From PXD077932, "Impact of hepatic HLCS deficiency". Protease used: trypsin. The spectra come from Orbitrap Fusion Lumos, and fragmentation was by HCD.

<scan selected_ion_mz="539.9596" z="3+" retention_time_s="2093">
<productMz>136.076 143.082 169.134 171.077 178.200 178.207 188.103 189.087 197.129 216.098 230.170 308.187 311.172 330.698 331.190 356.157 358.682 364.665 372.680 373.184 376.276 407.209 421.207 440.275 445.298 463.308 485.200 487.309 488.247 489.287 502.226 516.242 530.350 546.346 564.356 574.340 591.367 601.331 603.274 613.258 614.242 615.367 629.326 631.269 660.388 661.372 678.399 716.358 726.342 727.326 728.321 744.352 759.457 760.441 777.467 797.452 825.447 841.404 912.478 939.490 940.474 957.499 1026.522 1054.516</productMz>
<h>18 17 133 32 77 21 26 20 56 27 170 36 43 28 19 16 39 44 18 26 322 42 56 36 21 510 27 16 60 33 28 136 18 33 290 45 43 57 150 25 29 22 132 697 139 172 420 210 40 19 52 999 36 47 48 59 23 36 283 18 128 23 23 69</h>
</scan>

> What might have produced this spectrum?
#1 DTREELPVNTSK(tmt)	99%

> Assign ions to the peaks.
376.276: y1 | 463.308: y2 | 564.356: y3 | 678.399: y4 | 777.467: y5 | 373.184: b3 | 502.226: b4 | 631.269: b5 | 744.352: b6 | 372.680: b6++ | 841.404: b7 | 421.207: b7++ | 940.474: b8 | 1054.516: b9 | 445.298: y2-H2O | 546.346: y3-H2O | 660.388: y4-H2O | 661.372: y4-NH3 | 330.698: y4-H2O++ | 331.190: y4-NH3++ | 759.457: y5-H2O | 760.441: y5-NH3 | 356.157: b3-NH3 | 485.200: b4-NH3 | 613.258: b5-H2O | 614.242: b5-NH3 | 726.342: b6-H2O | 727.326: b6-NH3 | 189.087: a2 | 603.274: a5 | 716.358: a6 | 912.478: a8 | 1026.522: a9 | 169.134: internal PV-CO | 188.103: internal NT-CO | 197.129: internal PV | 216.098: internal NT | 311.172: internal PVN | 516.242: internal TREE | 230.170: tag ion

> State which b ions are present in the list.
b3, b4, b5, b6, b7, b8 and b9.

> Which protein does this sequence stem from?
Protein LYRIC (Mtdh, Q80WJ7), residues 465 to 476.